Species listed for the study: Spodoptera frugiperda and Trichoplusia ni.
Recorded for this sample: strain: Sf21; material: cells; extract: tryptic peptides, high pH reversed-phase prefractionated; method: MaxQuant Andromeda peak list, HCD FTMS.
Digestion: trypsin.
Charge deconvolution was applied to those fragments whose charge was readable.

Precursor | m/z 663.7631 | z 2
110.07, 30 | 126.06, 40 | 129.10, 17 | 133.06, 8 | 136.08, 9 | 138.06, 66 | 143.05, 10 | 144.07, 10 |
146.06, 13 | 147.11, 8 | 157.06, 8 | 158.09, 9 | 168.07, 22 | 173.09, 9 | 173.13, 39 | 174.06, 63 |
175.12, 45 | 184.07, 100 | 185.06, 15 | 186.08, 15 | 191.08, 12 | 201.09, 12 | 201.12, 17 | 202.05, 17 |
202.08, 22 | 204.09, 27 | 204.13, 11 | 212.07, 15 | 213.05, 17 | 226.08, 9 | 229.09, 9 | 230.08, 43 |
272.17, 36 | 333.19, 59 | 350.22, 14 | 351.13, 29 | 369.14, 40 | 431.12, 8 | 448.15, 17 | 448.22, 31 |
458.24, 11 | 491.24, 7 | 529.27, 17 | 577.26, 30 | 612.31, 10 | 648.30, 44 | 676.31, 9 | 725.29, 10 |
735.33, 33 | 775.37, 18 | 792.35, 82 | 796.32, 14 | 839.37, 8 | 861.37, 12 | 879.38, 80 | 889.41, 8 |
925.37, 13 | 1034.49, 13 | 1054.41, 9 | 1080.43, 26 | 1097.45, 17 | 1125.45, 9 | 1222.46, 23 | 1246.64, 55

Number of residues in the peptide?
Its length is 12 residues.

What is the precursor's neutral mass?
Multiplying (m/z − 1.00728) by 2 gives a neutral mass of 1325.512 Da.

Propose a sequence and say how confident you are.
NDW[+31.9898]SGSAEDSAR - very likely, 90%

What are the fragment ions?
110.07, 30 ? | 126.06, 40 ? | 129.10, 17 ? | 133.06, 8 ? | 136.08, 9 ? | 138.06, 66 ? | 143.05, 10 ? | 144.07, 10 ? |
146.06, 13 ? | 147.11, 8 ? | 157.06, 8 ? | 158.09, 9 y1-NH3 | 168.07, 22 ? | 173.09, 9 ? | 173.13, 39 ? | 174.06, 63 ? |
175.12, 45 y1 | 184.07, 100 ? | 185.06, 15 ? | 186.08, 15 ? | 191.08, 12 ? | 201.09, 12 ? | 201.12, 17 ? | 202.05, 17 ? |
202.08, 22 a2 | 204.09, 27 ? | 204.13, 11 ? | 212.07, 15 b2-H2O | 213.05, 17 b2-NH3 | 226.08, 9 ? | 229.09, 9 ? | 230.08, 43 b2 |
272.17, 36 ? | 333.19, 59 y3 | 350.22, 14 ? | 351.13, 29 ? | 369.14, 40 ? | 431.12, 8 b3-NH3 | 448.15, 17 b3 | 448.22, 31 y4 |
458.24, 11 ? | 491.24, 7 ? | 529.27, 17 ? | 577.26, 30 y5 | 612.31, 10 ? | 648.30, 44 y6 | 676.31, 9 ? | 725.29, 10 ? |
735.33, 33 y7 | 775.37, 18 ? | 792.35, 82 y8 | 796.32, 14 ? | 839.37, 8 ? | 861.37, 12 y9-H2O | 879.38, 80 y9 | 889.41, 8 ? |
925.37, 13 ? | 1034.49, 13 ? | 1054.41, 9 ? | 1080.43, 26 y10-NH3 | 1097.45, 17 y10 | 1125.45, 9 ? | 1222.46, 23 ? | 1246.64, 55 ?

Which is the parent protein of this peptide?
Protein hook (SFRICE_005995, A0A2H1X4H9, Spodoptera frugiperda), residues 614 to 625; the same sequence is also encoded elsewhere (other genes: 1).

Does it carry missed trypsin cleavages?
It has none.

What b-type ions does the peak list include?
b2 and b3.

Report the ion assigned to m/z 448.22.
The ion y4 accounts for m/z 448.22: the last 4 residues (DSAR), charge 1+.